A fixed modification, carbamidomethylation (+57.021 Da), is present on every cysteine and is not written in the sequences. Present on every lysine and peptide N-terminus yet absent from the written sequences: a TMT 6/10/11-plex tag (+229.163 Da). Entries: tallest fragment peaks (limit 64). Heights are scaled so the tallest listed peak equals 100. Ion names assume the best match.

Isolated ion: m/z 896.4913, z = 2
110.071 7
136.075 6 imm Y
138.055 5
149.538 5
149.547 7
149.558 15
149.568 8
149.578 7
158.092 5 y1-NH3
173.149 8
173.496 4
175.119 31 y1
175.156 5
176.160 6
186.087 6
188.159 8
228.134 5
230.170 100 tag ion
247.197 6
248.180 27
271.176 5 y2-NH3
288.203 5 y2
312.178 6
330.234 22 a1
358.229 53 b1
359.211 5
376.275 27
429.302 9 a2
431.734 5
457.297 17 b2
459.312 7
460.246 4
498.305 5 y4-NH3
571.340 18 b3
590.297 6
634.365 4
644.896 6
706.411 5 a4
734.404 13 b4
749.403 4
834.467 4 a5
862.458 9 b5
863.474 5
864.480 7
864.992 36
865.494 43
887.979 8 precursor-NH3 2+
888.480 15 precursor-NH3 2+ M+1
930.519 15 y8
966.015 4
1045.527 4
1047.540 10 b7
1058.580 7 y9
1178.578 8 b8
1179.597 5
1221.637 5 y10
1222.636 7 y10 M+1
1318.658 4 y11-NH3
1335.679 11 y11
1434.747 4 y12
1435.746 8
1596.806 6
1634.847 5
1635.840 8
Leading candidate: QVNYQGQMVNLIR (confidence 99%)
Chemical formula: C75[13C]4H131N22[15N]O22S; Theoretical neutral mass: 1790.9664 Da; Bonds covered: 9 of 12; Precursor neutral mass: 1790.968 Da

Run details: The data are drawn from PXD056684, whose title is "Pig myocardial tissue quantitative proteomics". The analysed material came from Sus scrofa domesticus. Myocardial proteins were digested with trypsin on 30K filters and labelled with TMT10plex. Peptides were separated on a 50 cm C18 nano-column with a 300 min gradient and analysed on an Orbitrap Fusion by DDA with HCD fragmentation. The digestion used trypsin. The spectra come from Orbitrap Fusion, and fragmentation was by HCD.